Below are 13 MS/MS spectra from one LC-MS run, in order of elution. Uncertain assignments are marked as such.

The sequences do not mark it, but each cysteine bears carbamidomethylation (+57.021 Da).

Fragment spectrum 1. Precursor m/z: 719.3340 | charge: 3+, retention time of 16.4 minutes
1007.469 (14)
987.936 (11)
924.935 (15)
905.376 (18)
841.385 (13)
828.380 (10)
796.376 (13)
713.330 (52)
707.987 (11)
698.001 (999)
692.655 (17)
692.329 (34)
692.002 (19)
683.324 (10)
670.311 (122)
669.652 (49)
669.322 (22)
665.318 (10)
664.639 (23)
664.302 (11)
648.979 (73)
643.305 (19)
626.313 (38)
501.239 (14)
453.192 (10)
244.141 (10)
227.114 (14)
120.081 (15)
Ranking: {"SRQEM[Oxidation]QEVQSSRSGRGGNF": 0.60}
Fragment assignments:
ion	m/z
imm. F	120.081
b2-NH3	227.114
b2	244.141
b7++	453.192
b4	501.239
y12++	626.313
precursor-CH4SO+++	698.001
precursor-H2O+++	713.330
y15-CH4SO++	796.376
y15++	828.380
b7	905.376
y10-NH3	1007.469

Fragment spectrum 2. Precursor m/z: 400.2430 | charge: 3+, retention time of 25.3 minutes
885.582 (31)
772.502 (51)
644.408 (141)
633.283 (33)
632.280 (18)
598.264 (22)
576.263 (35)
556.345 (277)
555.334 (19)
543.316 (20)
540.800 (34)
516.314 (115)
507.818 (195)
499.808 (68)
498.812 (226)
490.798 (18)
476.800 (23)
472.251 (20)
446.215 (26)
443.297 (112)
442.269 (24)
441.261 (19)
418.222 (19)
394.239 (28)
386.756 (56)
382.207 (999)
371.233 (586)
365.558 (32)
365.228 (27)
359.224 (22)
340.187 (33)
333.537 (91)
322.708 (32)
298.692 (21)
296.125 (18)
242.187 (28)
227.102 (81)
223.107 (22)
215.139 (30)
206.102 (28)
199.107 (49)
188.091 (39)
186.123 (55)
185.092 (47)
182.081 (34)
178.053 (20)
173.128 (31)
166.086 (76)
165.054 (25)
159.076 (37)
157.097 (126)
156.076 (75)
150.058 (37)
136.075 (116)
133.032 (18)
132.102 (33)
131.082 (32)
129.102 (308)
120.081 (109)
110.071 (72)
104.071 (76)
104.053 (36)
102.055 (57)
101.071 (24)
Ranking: {"SPELKKERVL": 0.99}
PTMs: none | Precursor mass error: -0.8 ppm | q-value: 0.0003
Fragment assignments:
ion	m/z
imm. E	102.055
y1	132.102
a2	157.097
b2	185.092
b3-H2O	296.125
y5++	322.708
int(PEL)	340.187
y9+++	371.233
y6++	386.756
precursor-H2O+++	394.239
y7++	443.297
y8-H2O++	498.812
y8++	507.818
y4	516.314
y9++	556.345
y5	644.408
y6	772.502
y7	885.582

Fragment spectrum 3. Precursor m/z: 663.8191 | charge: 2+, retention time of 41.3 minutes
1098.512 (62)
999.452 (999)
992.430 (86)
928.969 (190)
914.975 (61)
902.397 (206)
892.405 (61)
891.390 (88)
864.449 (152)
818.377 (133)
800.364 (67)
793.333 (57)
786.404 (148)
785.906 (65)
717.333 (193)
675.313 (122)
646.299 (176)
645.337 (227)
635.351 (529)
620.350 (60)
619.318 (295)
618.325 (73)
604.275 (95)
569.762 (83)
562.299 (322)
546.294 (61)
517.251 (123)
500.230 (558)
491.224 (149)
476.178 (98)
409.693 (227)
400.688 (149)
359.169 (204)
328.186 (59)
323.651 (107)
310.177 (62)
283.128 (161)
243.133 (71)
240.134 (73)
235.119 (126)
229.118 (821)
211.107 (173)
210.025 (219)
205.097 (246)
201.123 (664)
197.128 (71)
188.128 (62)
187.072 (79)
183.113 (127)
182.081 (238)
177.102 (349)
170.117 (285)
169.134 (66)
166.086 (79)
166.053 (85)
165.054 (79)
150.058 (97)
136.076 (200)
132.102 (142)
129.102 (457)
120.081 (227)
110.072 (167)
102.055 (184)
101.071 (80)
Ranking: {"EVVPPNAHEATY": 0.85}
PTMs: none | Precursor mass error: -1.2 ppm | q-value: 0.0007
Fragment assignments:
ion	m/z
a1	102.055
imm. H	110.072
imm. Y	136.076
int(VP-CO)	169.134
y1	182.081
int(VP)	197.128
a2	201.123
b2-H2O	211.107
b2	229.118
y2	283.128
b3-H2O	310.177
b3	328.186
y9-H2O++	491.224
y9++	500.230
int(PPNAH)	517.251
b6-H2O	618.325
y8	902.397
y9	999.452
y10	1098.512

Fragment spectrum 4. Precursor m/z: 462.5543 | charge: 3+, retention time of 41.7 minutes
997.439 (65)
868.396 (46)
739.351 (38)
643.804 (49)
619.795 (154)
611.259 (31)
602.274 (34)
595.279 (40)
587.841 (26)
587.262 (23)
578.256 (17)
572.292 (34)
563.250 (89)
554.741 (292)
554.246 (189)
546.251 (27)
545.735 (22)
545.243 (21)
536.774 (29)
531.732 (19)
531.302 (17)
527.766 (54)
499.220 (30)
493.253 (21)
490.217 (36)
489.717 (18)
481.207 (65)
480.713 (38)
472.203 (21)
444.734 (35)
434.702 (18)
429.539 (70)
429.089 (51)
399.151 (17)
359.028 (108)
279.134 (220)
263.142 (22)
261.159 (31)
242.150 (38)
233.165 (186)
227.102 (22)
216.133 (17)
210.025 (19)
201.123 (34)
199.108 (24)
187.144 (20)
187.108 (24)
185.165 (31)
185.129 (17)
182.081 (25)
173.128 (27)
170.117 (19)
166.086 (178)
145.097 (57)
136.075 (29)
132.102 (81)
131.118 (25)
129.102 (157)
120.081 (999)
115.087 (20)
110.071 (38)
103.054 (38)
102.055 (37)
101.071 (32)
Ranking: {"FLQEEKRECF": 0.99}
PTMs: only the fixed ones | Precursor mass error: -2.5 ppm | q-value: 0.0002
Fragment assignments:
ion	m/z
imm. Q	101.071
imm. E	102.055
imm. F	120.081
y1	166.086
a2	233.165
int(LQ)	242.150
b2	261.159
y6++	434.702
y7-H2O++	490.217
y7++	499.220
y8-H2O++	554.246
y8-NH3++	554.741
y8++	563.250
b9-NH3++	602.274
y4	611.259
y9++	619.795
y5	739.351
y6	868.396
y7	997.439

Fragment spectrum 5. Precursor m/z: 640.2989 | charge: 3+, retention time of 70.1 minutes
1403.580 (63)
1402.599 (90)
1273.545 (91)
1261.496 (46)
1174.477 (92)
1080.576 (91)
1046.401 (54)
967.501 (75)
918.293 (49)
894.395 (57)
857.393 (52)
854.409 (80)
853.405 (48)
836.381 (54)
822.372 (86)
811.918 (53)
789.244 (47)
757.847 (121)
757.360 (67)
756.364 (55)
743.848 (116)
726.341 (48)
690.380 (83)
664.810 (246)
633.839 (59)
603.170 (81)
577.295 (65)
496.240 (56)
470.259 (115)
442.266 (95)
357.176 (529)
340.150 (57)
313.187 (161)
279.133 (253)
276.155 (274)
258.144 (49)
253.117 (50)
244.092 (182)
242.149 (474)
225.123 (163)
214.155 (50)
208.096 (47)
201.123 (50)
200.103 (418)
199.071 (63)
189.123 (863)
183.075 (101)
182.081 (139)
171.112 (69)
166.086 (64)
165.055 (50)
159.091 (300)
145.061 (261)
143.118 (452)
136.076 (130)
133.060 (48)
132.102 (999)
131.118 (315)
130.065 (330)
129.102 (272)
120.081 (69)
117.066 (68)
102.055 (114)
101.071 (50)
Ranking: {"LQDIKKPDCDDWESGL": 0.99}
PTMs: only the fixed ones | Precursor mass error: -1.5 ppm | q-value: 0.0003
Fragment assignments:
ion	m/z
imm. Q	101.071
imm. E	102.055
int(SG-CO)	117.066
y1	132.102
int(SG)	145.061
imm. W	159.091
y2-H2O	171.112
y2	189.123
a2	214.155
b2-NH3	225.123
b2	242.149
int(QD)	244.092
y3-H2O	258.144
y3	276.155
b3-NH3	340.150
b3	357.176
a4	442.266
b4	470.259
int(PDCDD)	603.170
b11++	664.810
b12++	757.847
int(PDCDDW)	789.244
b13++	822.372
b15++	894.395

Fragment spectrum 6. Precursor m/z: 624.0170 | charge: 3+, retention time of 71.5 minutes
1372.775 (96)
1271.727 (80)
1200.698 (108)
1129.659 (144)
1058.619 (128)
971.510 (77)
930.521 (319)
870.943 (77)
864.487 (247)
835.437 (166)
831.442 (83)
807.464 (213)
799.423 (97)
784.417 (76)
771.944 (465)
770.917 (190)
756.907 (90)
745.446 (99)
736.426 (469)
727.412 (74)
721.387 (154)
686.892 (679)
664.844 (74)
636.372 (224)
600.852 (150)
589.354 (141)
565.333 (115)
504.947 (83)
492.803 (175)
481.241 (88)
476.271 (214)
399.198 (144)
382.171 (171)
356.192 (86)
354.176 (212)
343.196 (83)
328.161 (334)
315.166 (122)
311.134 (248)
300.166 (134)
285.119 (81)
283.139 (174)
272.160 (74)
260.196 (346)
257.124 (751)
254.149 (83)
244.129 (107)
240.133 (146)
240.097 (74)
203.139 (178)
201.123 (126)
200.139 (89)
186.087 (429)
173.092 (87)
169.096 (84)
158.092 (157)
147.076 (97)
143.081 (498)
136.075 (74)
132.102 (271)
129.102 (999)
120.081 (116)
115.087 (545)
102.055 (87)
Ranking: {"AANAAVTAAAKGQGVLSEKL": 0.99}
PTMs: none | Precursor mass error: -1.5 ppm | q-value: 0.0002
Fragment assignments:
ion	m/z
imm. E	102.055
a2	115.087
y1	132.102
b2	143.081
int(AN-CO)	158.092
int(TA)	173.092
int(AN)	186.087
int(AK)	200.139
int(VT)	201.123
b3-NH3	240.097
int(TAA)	244.129
int(AVT-H2O)	254.149
b3	257.124
y2	260.196
int(AVT)	272.160
a4	300.166
b4-NH3	311.134
int(TAAA)	315.166
b4	328.161
int(AAVT)	343.196
int(NAAV)	356.192
b5-NH3	382.171
b5	399.198
y4	476.271
b6-NH3	481.241
y11++	565.333
y5	589.354
y12++	600.852
y13++	636.372
y14++	686.892
y15++	736.426
y7	745.446
y16++	771.944
y17++	807.464
y18++	864.487
y9	930.521
y10	1058.619
y11	1129.659
y12	1200.698
y13	1271.727
y14	1372.775

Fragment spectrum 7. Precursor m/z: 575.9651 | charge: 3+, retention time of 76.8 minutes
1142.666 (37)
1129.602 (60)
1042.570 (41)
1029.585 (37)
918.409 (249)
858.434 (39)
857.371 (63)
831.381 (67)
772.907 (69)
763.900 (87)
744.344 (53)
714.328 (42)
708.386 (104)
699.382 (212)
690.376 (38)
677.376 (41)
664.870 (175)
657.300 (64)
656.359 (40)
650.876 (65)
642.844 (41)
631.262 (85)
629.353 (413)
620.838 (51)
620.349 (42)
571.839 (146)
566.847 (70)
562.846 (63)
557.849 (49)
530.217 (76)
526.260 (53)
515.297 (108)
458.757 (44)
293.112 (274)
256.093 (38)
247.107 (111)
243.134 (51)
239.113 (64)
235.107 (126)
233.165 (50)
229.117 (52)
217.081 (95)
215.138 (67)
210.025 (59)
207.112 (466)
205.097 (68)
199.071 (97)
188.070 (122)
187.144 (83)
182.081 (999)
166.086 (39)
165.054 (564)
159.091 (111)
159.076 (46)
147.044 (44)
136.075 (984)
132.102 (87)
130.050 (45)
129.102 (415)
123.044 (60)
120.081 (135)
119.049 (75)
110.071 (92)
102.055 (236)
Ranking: {"KSAICRVTLLDASEY": 0.99}
PTMs: only the fixed ones | Precursor mass error: -1.9 ppm | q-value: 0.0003
Fragment assignments:
ion	m/z
imm. E	102.055
imm. Y	136.075
int(SA)	159.076
y1	182.081
int(TL-CO)	187.144
int(SE-H2O)	199.071
int(TL)	215.138
int(SE)	217.081
int(LD)	229.117
y2-H2O	293.112
b8++	458.757
b9++	515.297
b10++	571.839
b11-H2O++	620.349
b11-NH3++	620.838
b11++	629.353
b12-NH3++	656.359
b12++	664.870
b13-H2O++	699.382
b13++	708.386
b14-H2O++	763.900
b14++	772.907
b9	1029.585
b10	1142.666

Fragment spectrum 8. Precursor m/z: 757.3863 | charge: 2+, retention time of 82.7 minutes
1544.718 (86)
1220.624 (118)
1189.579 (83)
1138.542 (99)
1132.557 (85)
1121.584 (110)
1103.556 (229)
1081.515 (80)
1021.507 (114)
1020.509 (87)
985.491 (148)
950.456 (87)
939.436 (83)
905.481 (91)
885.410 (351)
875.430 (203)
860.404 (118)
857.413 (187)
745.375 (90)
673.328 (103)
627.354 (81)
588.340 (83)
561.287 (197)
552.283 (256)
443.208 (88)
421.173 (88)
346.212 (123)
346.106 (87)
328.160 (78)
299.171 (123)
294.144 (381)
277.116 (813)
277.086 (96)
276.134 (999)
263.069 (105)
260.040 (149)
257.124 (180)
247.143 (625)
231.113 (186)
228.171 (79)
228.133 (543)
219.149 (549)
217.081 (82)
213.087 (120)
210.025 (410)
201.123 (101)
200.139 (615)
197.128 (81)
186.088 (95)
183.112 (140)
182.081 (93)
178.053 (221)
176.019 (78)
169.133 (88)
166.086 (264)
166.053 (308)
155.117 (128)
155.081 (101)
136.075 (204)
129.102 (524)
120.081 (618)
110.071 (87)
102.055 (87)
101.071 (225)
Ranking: {"VFVKNGIM[Oxidation]DTVQF": 0.99}
PTMs: oxidation on M8 | Precursor mass error: -4.4 ppm | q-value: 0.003
Fragment assignments:
ion	m/z
imm. Q	101.071
imm. F	120.081
y1	166.086
a2	219.149
b2	247.143
y2-H2O	276.134
y2-NH3	277.116
y2	294.144
b3	346.212
b10-H2O++	552.283
b10++	561.287
b5	588.340
b6-H2O	627.354
b8	905.481
b9	1020.509
b10-H2O	1103.556
b10	1121.584
b11	1220.624

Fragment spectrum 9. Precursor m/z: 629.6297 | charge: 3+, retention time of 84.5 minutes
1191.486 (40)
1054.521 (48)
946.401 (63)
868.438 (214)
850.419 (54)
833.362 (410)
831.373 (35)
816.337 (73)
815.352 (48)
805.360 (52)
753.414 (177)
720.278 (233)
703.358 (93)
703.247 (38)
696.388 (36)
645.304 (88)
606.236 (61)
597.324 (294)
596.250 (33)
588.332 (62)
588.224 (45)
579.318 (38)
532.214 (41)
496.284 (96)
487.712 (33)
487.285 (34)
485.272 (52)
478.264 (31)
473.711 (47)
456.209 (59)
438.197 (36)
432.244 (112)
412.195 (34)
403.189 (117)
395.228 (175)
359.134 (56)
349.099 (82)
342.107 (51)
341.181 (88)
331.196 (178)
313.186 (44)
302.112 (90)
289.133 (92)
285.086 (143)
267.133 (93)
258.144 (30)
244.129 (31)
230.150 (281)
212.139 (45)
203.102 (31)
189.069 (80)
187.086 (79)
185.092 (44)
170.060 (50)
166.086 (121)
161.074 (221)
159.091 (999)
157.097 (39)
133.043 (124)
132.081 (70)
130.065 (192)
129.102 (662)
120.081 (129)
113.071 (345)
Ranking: {"GMCKENIWDGVTTKTF": 0.99}
PTMs: only the fixed ones | Precursor mass error: -1.6 ppm | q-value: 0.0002
Fragment assignments:
ion	m/z
imm. F	120.081
int(GV-CO)	129.102
imm. C(cam)	133.043
int(GV)	157.097
imm. W	159.091
a2	161.074
y1	166.086
int(TT-H2O)	185.092
b2	189.069
int(TT)	203.102
int(TK-H2O)	212.139
int(TK)	230.150
int(KE)	258.144
y2	267.133
int(CK)	289.133
int(WD)	302.112
int(TTK-H2O)	313.186
int(TTK)	331.196
b3	349.099
int(WDG)	359.134
y3	395.228
int(TTKT)	432.244
y4-H2O	478.264
int(KENI)	485.272
int(CKEN)	532.214
y5-H2O	579.318
b5-H2O	588.224
b10++	596.250
y5	597.324
b5	606.236
y6	696.388
b6-NH3	703.247
b6	720.278
y7	753.414
b7-H2O	815.352
b7-NH3	816.337
b7	833.362
y8	868.438
y9	1054.521
b10	1191.486

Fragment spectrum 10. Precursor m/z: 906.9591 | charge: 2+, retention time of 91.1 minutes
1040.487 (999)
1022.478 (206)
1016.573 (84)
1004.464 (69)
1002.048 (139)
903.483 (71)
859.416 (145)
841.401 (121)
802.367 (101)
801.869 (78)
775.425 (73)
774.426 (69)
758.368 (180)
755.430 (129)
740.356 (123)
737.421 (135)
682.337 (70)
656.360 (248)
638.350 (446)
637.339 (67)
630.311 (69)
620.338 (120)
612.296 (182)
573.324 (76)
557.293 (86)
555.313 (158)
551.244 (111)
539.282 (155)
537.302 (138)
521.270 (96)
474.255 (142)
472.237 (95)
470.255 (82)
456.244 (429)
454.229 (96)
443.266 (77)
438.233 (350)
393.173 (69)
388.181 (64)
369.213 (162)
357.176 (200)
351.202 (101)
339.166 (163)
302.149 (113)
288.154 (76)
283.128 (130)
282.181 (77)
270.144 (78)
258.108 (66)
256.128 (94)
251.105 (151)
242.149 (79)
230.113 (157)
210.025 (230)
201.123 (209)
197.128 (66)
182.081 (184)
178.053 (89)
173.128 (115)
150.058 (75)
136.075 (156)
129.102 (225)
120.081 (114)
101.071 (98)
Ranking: {"SLSSVVTVPSSSLGTQTY": 0.90}
PTMs: none | Precursor mass error: -6.4 ppm | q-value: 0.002
Fragment assignments:
ion	m/z
imm. Q	101.071
imm. Y	136.075
a2	173.128
y1	182.081
int(VP)	197.128
b2	201.123
int(TQ)	230.113
b3-H2O	270.144
y2	283.128
b3	288.154
b4-H2O	357.176
int(GTQT)	388.181
y3-H2O	393.173
b5-H2O	456.244
int(PSSSL)	472.237
b5	474.255
y5-H2O	551.244
b6-H2O	555.313
b6	573.324
b7-H2O	656.360
y6	682.337
b8-H2O	755.430
y10-H2O	1022.478
y10	1040.487

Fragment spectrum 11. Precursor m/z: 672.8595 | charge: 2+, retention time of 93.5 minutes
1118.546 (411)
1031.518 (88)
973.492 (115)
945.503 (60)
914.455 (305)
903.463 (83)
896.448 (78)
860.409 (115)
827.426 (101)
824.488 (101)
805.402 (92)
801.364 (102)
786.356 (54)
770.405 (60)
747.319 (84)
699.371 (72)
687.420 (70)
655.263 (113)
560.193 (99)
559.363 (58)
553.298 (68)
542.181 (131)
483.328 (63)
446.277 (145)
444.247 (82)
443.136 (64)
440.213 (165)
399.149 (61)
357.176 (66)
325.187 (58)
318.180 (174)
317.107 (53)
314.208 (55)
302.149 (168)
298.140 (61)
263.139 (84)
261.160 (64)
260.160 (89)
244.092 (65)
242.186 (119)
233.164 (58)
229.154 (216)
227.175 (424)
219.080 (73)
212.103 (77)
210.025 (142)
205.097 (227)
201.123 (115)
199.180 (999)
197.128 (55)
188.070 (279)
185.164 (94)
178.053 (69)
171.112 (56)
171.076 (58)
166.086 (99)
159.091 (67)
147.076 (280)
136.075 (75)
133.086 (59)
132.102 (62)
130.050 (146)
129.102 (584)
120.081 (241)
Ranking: {"LLSGGDDGALKIW": 0.99}
PTMs: none | Precursor mass error: -3.0 ppm | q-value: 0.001
Fragment assignments:
ion	m/z
imm. W	159.091
a2	199.180
y1	205.097
b2	227.175
int(DGA)	244.092
b3	314.208
int(SGGD)	317.107
y2	318.180
int(DGAL)	357.176
y3	446.277
y4	559.363
y6	687.420
b9	786.356
y10	1031.518
y11	1118.546

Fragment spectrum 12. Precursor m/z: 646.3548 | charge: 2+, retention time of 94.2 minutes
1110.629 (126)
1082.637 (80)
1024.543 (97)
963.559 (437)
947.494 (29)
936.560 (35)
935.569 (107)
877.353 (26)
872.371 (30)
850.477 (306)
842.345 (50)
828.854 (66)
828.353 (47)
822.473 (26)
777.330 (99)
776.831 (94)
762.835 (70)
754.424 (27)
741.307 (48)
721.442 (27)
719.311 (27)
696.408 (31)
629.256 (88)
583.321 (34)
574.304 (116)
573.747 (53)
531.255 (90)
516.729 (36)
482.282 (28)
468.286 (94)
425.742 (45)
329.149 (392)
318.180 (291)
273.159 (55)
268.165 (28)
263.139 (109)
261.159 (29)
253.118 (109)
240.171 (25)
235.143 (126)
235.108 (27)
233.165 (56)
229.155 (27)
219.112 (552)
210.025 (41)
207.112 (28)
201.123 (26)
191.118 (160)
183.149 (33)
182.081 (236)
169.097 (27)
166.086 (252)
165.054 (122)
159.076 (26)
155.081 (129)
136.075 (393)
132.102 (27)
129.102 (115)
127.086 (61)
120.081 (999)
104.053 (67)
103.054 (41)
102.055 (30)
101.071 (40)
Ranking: {"GPLPRTVELFY": 0.99}
PTMs: none | Precursor mass error: -1.7 ppm | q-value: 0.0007
Fragment assignments:
ion	m/z
imm. E	102.055
imm. F	120.081
a2	127.086
imm. Y	136.075
b2	155.081
y1	182.081
int(TV)	201.123
int(LF-CO)	233.165
a3	240.171
int(LF)	261.159
b3	268.165
y2	329.149
b8++	425.742
b9++	482.282
int(PRTVE)	583.321
b8	850.477
a9	935.569
b9	963.559
y8	1024.543
a10	1082.637
b10	1110.629

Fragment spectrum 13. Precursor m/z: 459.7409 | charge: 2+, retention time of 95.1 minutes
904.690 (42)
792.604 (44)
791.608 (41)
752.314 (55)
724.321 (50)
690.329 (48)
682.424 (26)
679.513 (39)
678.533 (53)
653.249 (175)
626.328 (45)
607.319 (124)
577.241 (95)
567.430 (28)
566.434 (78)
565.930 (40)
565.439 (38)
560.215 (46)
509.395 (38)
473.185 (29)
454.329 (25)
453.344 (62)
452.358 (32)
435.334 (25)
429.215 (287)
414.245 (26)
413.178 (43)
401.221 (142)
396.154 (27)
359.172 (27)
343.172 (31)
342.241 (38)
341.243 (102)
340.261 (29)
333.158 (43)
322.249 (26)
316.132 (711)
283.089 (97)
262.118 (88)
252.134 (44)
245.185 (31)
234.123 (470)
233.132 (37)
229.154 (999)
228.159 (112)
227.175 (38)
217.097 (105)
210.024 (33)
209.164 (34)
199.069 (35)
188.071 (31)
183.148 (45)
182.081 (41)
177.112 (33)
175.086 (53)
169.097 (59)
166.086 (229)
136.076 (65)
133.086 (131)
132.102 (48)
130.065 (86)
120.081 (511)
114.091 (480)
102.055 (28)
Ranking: {"NFPAM[Oxidation]IPL": 0.99}
PTMs: oxidation on M5 | Precursor mass error: -0.9 ppm | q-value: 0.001
Fragment assignments:
ion	m/z
y1-H2O	114.091
imm. F	120.081
y1	132.102
y2	229.154
a2	234.123
b2	262.118
int(PAM[Oxidation])	316.132
y3	342.241
b3	359.172
b4-NH3	413.178
int(PAM[Oxidation]I)	429.215
b5-NH3	560.215
b5	577.241
b6-CH4SO	626.328
b6	690.329

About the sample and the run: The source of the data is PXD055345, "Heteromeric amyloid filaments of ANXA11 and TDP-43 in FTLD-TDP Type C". Species: Homo sapiens. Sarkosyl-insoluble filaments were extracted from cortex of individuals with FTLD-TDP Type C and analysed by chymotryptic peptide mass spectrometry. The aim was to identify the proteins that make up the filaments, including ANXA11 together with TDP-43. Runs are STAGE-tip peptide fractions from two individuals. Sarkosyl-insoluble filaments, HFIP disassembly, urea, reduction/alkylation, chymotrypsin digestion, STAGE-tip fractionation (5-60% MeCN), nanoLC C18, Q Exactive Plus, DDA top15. Sample details: material: prefrontal cortex, sarkosyl-insoluble filament extract; clinical group: FTLD-TDP type C; extract: sarkosyl-insoluble, chymotrypsin digest; fraction: 1. Digestion enzyme: chymotrypsin. Data were collected with HCD fragmentation on Q Exactive Plus.